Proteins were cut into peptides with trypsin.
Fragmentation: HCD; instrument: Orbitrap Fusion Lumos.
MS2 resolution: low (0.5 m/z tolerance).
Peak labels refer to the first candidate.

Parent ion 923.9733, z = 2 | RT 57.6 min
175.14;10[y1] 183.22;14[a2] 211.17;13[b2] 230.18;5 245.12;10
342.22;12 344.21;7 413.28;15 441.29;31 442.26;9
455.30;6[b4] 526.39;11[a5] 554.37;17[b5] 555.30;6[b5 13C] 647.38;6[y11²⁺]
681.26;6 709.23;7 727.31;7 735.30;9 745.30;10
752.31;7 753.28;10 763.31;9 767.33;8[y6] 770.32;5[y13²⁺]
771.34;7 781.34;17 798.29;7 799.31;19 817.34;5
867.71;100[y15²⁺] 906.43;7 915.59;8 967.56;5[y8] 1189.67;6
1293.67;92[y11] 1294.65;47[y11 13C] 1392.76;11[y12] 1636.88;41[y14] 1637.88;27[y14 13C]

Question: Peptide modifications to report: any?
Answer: No modifications to list.

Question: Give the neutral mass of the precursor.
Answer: The m/z less the proton mass (1.00728), all multiplied by 2, is 1845.932 Da.

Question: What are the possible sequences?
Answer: IPPFVPTQTVFNSEDR, probability 0.99

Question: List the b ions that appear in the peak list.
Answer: b2, b4 and b5.

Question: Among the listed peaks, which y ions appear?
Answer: y1, y6, y8, y11, y12, y13, y14 and y15.

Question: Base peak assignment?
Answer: The m/z 867.71 peak is y15²⁺, meaning the last 15 residues (PPFVPTQTVFNSEDR), charge 2+.